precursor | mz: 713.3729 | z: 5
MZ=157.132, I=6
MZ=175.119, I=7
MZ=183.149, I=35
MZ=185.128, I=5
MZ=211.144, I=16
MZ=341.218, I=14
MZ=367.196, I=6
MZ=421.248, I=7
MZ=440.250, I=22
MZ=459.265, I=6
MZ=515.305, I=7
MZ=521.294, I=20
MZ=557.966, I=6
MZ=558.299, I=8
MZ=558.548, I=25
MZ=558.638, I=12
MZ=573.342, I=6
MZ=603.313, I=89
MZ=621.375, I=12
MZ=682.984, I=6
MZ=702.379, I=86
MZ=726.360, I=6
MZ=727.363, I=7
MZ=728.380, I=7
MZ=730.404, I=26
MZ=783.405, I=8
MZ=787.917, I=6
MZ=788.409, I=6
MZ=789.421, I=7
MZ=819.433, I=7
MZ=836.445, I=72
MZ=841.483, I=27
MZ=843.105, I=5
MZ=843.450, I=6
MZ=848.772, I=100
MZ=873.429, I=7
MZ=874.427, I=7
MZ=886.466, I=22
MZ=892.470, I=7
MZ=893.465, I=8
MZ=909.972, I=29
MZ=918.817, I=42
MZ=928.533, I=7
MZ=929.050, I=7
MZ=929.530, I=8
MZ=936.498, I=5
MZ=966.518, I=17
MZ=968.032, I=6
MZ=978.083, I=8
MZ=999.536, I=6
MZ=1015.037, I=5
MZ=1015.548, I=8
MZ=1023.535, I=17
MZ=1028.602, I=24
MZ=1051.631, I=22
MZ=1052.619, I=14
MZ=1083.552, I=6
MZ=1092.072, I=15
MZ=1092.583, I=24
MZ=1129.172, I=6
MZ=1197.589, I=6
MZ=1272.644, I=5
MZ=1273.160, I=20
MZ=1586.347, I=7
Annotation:
  175.119 y1
  515.305 y4
  621.375 y11²⁺
  730.404 y13²⁺
  787.917 y14²⁺
  836.445 y15²⁺
  557.966 y15³⁺
  909.972 y16²⁺
  966.518 y17²⁺
  1023.535 y18²⁺
  1092.072 y19²⁺
  728.380 y19³⁺
  1272.644 y22²⁺
  848.772 y22³⁺
  886.466 y23³⁺
  918.817 y24³⁺
  1051.631 y9-H2O
  1052.619 y9-NH3
  1015.037 y18-NH3²⁺
  1083.552 y19-NH3²⁺
  183.149 internal-PL-CO
  211.144 internal-PL
  726.360 internal-PTYHNL
  558.299 y15³⁺ M+1
  558.638 y15³⁺ M+2
  1015.548 y18-NH3²⁺ M+1
  1092.583 y19²⁺ M+1
Assignment: [+43.0058]-M[+15.9949]ITAAYVPLPTYHNLFPDSMTATQLLVPSRR
Confidence: fairly high, 90%
Chemical formula: C160H252N42O46S2; Mass error: +4.7 ppm; Measured neutral mass: 3561.828 Da; Stretches of unproven order: M1-V7, P10-Y12, S19-M20, T21-V27, P28-R30

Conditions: The sample originates from Homo sapiens. Conditions of this sample: strain: NB4; material: cells; medium: RPMI-1640; method: label-free nanoLC-MS/MS, Q Exactive, Top10 HCD. enzyme=trypsin. Peptide fragmentation: HCD.